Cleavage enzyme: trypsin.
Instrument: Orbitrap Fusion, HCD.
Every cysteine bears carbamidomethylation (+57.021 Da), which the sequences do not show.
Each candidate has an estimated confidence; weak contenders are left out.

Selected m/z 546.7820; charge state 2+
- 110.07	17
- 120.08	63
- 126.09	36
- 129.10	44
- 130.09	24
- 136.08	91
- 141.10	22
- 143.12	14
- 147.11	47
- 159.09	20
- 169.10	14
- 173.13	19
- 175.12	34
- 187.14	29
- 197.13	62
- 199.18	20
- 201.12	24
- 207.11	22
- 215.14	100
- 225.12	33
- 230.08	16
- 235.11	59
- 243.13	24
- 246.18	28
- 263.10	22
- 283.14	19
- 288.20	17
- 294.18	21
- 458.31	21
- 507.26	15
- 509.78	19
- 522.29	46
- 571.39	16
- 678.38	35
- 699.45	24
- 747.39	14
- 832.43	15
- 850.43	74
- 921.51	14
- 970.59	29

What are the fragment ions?
y1 = 147.11 | y2 = 246.18 | y4 = 522.29 | y6 = 678.38 | y8 = 850.43 | b2 = 243.13 | y1-H2O = 129.10 | y1-NH3 = 130.09 | b2-H2O = 225.12 | a2 = 215.14 | GDG internal = 230.08 | F immonium = 120.08

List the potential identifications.
ELGDGVFEVK
Estimated confidence: secure

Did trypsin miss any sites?
None.